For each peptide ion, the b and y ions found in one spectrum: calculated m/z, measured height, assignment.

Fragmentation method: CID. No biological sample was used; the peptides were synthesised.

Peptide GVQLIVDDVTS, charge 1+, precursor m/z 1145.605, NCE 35
398.240	1	b(4)
511.324	6	b(5)
610.392	9	b(6)
725.419	7	b(7)
840.446	18	b(8)
939.515	100	b(9)
989.515	2	y(9)
1040.562	57	b(10)

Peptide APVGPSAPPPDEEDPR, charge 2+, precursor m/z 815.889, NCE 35
272.172	45	y(2)
325.187	3	b(4)
509.272	3	b(6)
516.241	2	y(4)
526.238	3	y(9)^2
561.757	1	y(10)^2
580.309	31	b(7)
645.284	9	y(5)
653.799	4	y(12)^2
677.362	2	b(8)
682.310	8	y(13)^2
731.844	2	y(14)^2
760.311	2	y(6)
774.414	5	b(9)
780.370	25	y(15)^2
857.364	4	y(7)
954.416	7	y(8)
986.494	9	b(11)
1051.469	100	y(9)
1115.537	2	b(12)
1122.506	6	y(10)
1244.579	2	b(13)
1306.591	5	y(12)
1359.606	90	b(14)
1363.612	5	y(13)
1462.681	2	y(14)

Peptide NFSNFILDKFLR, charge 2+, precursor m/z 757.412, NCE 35
262.119	32	b(2)
288.203	30	y(2)
349.151	12	b(3)
396.242	1	y(6)^2
435.271	53	y(3)
463.194	2	b(4)
526.319	2	y(8)^2
540.280	7	b(9)^2
563.366	8	y(4)
583.340	13	y(9)^2
610.262	8	b(5)
613.814	10	b(10)^2
626.856	100	y(10)^2
670.356	14	b(11)^2
678.393	19	y(5)
700.390	89	y(11)^2
723.346	18	b(6)
791.477	3	y(6)
904.561	6	y(7)
951.457	4	b(8)
1051.630	2	y(8)
1079.552	30	b(9)
1165.673	76	y(9)
1226.620	19	b(10)
1252.705	73	y(10)
1339.704	47	b(11)

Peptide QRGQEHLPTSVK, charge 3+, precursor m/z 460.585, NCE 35
147.113	5	y(1)
246.181	2	y(2)
266.160	3	y(5)^2
322.703	3	y(6)^2
333.213	3	y(3)
368.678	67	b(6)^2
391.232	11	y(7)^2
425.220	58	b(7)^2
434.261	4	y(4)
470.247	3	b(4)
524.270	5	b(9)^2
531.314	100	y(5)
548.293	3	y(10)^2
567.786	8	b(10)^2
599.290	19	b(5)
617.320	11	b(11)^2
626.344	6	y(11)^2
644.398	22	y(6)
736.349	12	b(6)
781.457	2	y(7)
849.433	9	b(7)

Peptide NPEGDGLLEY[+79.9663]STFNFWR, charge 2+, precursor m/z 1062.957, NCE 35
341.146	9	b(3)
361.198	6	y(2)
398.167	6	b(4)
508.267	10	y(3)
513.194	8	b(5)
570.215	3	b(6)
622.310	44	y(4)
665.269	4	y(9)^2
683.299	16	b(7)
721.811	2	y(10)^2
769.378	31	y(5)
778.353	8	y(11)^2
796.384	14	b(8)
806.863	5	y(12)^2
864.377	4	y(13)^2
870.426	27	y(6)
892.888	14	y(14)^2
925.426	13	b(9)
957.458	70	y(7)
1005.935	100	y(16)^2
1168.456	24	b(10)
1200.487	55	y(8)
1255.488	5	b(11)
1329.530	38	y(9)
1356.536	7	b(12)
1442.614	69	y(10)
1503.604	13	b(13)
1555.698	7	y(11)
1612.720	29	y(12)
1617.647	7	b(14)
1727.746	6	y(13)
1764.715	8	b(15)
1784.768	28	y(14)
1913.811	2	y(15)
1950.795	12	b(16)

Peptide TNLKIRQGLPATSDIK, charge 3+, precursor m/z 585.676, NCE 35
216.098	6	b(2)
260.197	29	y(2)
329.182	4	b(3)
363.735	1	b(6)^2
366.200	6	y(7)^2
427.764	1	b(7)^2
456.275	2	b(8)^2
457.277	1	b(4)
462.256	1	y(4)
512.817	14	b(9)^2
561.343	4	b(10)^2
563.304	4	y(5)
570.361	5	b(5)
593.333	1	y(11)^2
596.862	2	b(11)^2
634.341	2	y(6)
647.385	2	b(12)^2
649.875	18	y(12)^2
713.922	13	y(13)^2
726.462	14	b(6)
731.393	32	y(7)
748.415	100	b(14)^2
770.464	25	y(14)^2
804.957	12	b(15)^2
1024.626	15	b(9)

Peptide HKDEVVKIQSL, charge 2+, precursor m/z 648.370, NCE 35
219.134	3	y(2)
266.161	26	b(2)
347.193	9	y(3)
381.188	6	b(3)
418.735	7	b(7)^2
458.279	1	y(8)^2
460.277	7	y(4)
475.277	10	b(8)^2
510.231	10	b(4)
515.793	10	y(9)^2
539.306	58	b(9)^2
579.840	53	y(10)^2
582.822	100	b(10)^2
588.372	36	y(5)
609.299	26	b(5)
687.440	19	y(6)
708.367	39	b(6)
786.508	12	y(7)
836.462	22	b(7)
915.551	16	y(8)
949.547	28	b(8)
1030.578	66	y(9)
1077.605	4	b(9)
1158.673	5	y(10)

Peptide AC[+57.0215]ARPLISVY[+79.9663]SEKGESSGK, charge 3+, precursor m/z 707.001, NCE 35
204.134	3	y(2)
232.075	2	b(2)
254.124	1	y(5)^2
291.166	4	y(3)
303.112	3	b(3)
335.179	3	b(6)^2
346.682	7	y(7)^2
378.198	31	y(4)
391.721	12	b(7)^2
411.204	4	y(8)^2
435.237	10	b(8)^2
454.720	12	y(9)^2
459.213	23	b(4)
484.771	7	b(9)^2
507.241	10	y(5)
556.266	6	b(5)
564.262	77	y(6)
576.234	50	y(10)^2
606.286	27	b(10)^2
625.769	36	y(11)^2
649.802	12	b(11)^2
669.350	81	b(6)
692.357	49	y(7)
714.323	3	b(12)^2
725.827	7	y(13)^2
778.371	5	b(13)^2
782.434	100	b(7)
806.881	10	b(14)^2
821.400	12	y(8)
830.895	32	y(15)^2
869.466	53	b(8)
871.403	53	b(15)^2
908.432	42	y(9)
908.946	11	y(16)^2
914.919	13	b(16)^2
944.464	32	y(17)^2
958.435	10	b(17)^2
968.535	43	b(9)
986.945	18	b(18)^2
1024.480	6	y(18)^2
1151.462	31	y(10)
1211.564	16	b(10)
1250.530	2	y(11)
1298.596	4	b(11)
1337.562	11	y(12)
1427.639	21	b(12)

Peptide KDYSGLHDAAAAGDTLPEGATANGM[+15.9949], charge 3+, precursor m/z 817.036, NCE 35
337.118	2	y(3)
408.155	1	y(4)
494.225	1	b(4)
509.202	3	y(5)
529.749	3	b(10)^2
565.267	11	b(11)^2
580.240	1	y(6)
600.786	13	b(12)^2
629.297	4	b(13)^2
637.261	3	y(7)
686.810	10	b(14)^2
737.334	12	b(15)^2
793.876	100	b(16)^2
801.389	1	b(7)
842.402	1	b(17)^2
863.356	25	y(9)
906.924	9	b(18)^2
916.416	1	b(8)
935.434	3	b(19)^2
970.953	16	b(20)^2
976.440	3	y(10)
978.442	1	y(21)^2
1021.477	11	b(21)^2
1056.995	13	b(22)^2
1077.488	2	y(11)
1114.017	14	b(23)^2
1142.527	11	b(24)^2
1161.003	1	y(24)^2
1192.515	1	y(12)
1249.536	3	y(13)
1257.586	2	b(13)
1320.574	2	y(14)
1391.611	1	y(15)

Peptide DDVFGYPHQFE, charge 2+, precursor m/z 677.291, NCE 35
231.061	3	b(2)
295.129	2	y(2)
330.130	28	b(3)
477.198	15	b(4)
512.730	12	y(8)^2
530.230	1	b(9)^2
534.219	11	b(5)
560.246	5	y(4)
562.264	19	y(9)^2
603.764	9	b(10)^2
619.777	1	y(10)^2
657.299	100	y(5)
697.283	35	b(6)
794.336	2	b(7)
820.362	25	y(6)
877.384	77	y(7)
931.394	1	b(8)
1024.452	56	y(8)
1059.453	3	b(9)
1123.521	2	y(9)
1206.521	6	b(10)

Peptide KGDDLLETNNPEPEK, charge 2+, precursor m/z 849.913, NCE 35
276.155	5	y(2)
301.151	8	b(3)
373.208	81	y(3)
386.198	3	b(7)^2
416.178	16	b(4)
436.722	3	b(8)^2
493.743	3	b(9)^2
502.251	5	y(4)
529.262	13	b(5)
599.304	35	y(5)
642.346	29	b(6)
699.841	5	y(12)^2
712.339	5	b(13)^2
713.346	13	y(6)
757.354	8	y(13)^2
771.388	33	b(7)
776.860	19	b(14)^2
785.865	51	y(14)^2
827.389	51	y(7)
872.436	6	b(8)
928.437	54	y(8)
986.479	11	b(9)
1057.480	67	y(9)
1100.522	46	b(10)
1170.564	43	y(10)
1197.575	5	b(11)
1283.648	56	y(11)
1326.617	100	b(12)
1398.675	17	y(12)
1513.702	5	y(13)
1552.713	21	b(14)
1570.723	24	y(14)

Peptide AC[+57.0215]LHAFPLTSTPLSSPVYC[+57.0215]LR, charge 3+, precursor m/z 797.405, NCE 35
399.192	2	b(7)^2
404.213	9	y(6)^2
447.729	2	y(7)^2
448.234	10	y(3)
455.734	3	b(8)^2
482.218	3	b(4)
491.245	1	y(8)^2
506.258	13	b(9)^2
549.774	5	b(10)^2
553.255	2	b(5)
596.313	86	y(10)^2
600.298	35	b(11)^2
611.297	14	y(4)
646.837	13	y(11)^2
648.824	7	b(12)^2
690.353	4	y(12)^2
700.324	14	b(6)
705.366	43	b(13)^2
710.365	6	y(5)
740.877	7	y(13)^2
748.882	56	b(14)^2
807.418	100	y(6)
840.924	1	b(16)^2
845.945	7	y(15)^2
890.459	14	b(17)^2
894.450	55	y(7)
910.460	10	b(8)
919.479	1	y(16)^2
954.998	2	y(17)^2
971.990	5	b(18)^2
981.482	46	y(8)
1011.508	9	b(9)
1052.005	5	b(19)^2
1094.566	7	y(9)
1098.540	5	b(10)
1108.548	15	b(20)^2
1191.619	85	y(10)
1199.588	53	b(11)
1292.667	1	y(11)
1409.725	2	b(13)
1583.789	2	b(15)

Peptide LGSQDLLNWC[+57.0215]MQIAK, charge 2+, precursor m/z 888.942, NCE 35
331.234	17	y(3)
386.203	8	b(4)
459.293	17	y(4)
468.725	3	y(7)^2
501.230	21	b(5)
525.747	2	y(8)^2
582.289	2	y(9)^2
590.333	23	y(5)
614.314	25	b(6)
638.831	2	y(10)^2
696.344	10	y(11)^2
727.398	41	b(7)
750.364	82	y(6)
760.373	15	y(12)^2
803.889	3	y(13)^2
841.441	20	b(8)
936.443	74	y(7)
1027.521	15	b(9)
1050.486	100	y(8)
1163.570	53	y(9)
1187.551	4	b(10)
1276.654	14	y(10)
1318.592	3	b(11)
1391.681	15	y(11)
1446.650	2	b(12)
1559.734	7	b(13)
1630.772	1	b(14)

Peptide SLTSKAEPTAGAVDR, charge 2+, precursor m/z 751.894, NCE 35
290.146	1	y(2)
302.171	2	b(3)
389.203	3	b(4)
517.273	17	y(5)
557.791	9	b(12)^2
588.310	18	y(6)
601.312	13	y(12)^2
651.836	24	y(13)^2
664.838	1	b(14)^2
689.358	4	y(7)
708.378	3	y(14)^2
717.378	38	b(7)
786.410	100	y(8)
915.478	46	b(9)
986.490	88	y(10)
1114.574	10	b(12)
1201.617	4	y(12)
1213.642	2	b(13)
1302.665	3	y(13)
1328.669	11	b(14)